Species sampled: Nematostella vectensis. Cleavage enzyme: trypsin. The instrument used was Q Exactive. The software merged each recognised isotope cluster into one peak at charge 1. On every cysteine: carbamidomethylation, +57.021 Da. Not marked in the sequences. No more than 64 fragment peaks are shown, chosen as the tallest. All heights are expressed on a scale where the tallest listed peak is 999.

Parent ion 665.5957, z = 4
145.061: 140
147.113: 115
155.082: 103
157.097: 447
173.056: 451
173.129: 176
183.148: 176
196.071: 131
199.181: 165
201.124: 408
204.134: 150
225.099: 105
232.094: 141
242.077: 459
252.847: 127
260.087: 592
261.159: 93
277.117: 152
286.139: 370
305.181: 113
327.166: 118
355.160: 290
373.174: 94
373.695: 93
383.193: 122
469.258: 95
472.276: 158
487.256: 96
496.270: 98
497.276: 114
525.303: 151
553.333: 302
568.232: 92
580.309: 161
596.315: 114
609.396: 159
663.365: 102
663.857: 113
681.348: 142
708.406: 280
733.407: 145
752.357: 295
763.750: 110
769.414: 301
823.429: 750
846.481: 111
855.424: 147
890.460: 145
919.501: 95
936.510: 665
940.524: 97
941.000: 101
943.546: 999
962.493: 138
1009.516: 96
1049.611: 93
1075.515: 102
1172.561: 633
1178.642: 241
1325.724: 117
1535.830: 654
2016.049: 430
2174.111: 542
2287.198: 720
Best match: DGSLLASHVDEPLFELLDKFQTGK, 0.99
Modifications: none | Molecular formula: C120H187N29O39 | Matched intensity: 57% | Protein: CNNM transmembrane domain-containing protein (NEMVEDRAFT_v1g219848, A7SZ75) | Precursor neutral mass: 2658.354 Da | Order taken from the database: D1-G2, A6-S7, H8-V9, D10-E11, P12-L13, F20-Q21
Fragment assignments: a2 = 145.061; y1 = 147.113; b2 = 173.056; internal SL-CO = 173.129; internal SL = 201.124; y2 = 204.134; internal SH = 225.099; a3 = 232.094; b3-H2O = 242.077; b3 = 260.087; internal LF = 261.159; internal FE = 277.117; y3 = 305.181; b4-H2O = 355.160; b4 = 373.174; internal EPLF = 487.256; y9^2 = 525.303; y5 = 580.309; y11^2 = 663.365; y6 = 708.406; y7 = 823.429; y15^2 = 890.460; y8-NH3 = 919.501; y8 = 936.510; y9 = 1049.611; y10 = 1178.642; y11 = 1325.724; y13 = 1535.830; y17 = 2016.049; y19 = 2174.111; y20 = 2287.198